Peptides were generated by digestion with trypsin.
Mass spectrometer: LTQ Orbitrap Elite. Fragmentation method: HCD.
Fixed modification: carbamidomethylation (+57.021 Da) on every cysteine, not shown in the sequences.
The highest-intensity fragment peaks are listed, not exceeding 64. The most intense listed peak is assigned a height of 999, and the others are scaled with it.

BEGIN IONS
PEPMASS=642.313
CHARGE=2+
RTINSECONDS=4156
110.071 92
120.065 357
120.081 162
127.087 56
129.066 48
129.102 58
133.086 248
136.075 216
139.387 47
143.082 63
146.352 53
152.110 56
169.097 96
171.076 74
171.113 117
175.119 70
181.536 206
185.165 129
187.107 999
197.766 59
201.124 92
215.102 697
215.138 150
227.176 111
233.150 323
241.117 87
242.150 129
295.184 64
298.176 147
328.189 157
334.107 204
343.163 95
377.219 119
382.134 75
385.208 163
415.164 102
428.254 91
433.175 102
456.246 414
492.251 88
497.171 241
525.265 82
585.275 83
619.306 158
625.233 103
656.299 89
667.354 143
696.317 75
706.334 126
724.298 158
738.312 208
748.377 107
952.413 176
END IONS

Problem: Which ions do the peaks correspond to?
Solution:
120.065	y1
129.066	internal GA
136.075	imm(Y)
171.113	internal LG
187.107	a2
215.102	b2
215.138	y2-18
233.150	y2
242.150	internal LGA
328.189	b3
334.107	internal SMD
385.208	b4
433.175	internal SMDV
456.246	b5
497.171	internal YSMD
619.306	b6
706.334	b7
952.413	b9

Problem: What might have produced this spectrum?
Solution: DVLGAYSMDVIT (confidence 99%)

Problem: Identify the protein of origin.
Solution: Cytochrome P450 3A11 (Cyp3a11, Q64459), residues 174 to 185; it is shared, with other genes numbering 1.

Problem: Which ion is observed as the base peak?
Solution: m/z 187.107 is identified as a2, representing the first 2 residues (DV), charge 1+, minus CO.

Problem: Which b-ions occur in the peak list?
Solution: b2, b3, b4, b5, b6, b7 and b9.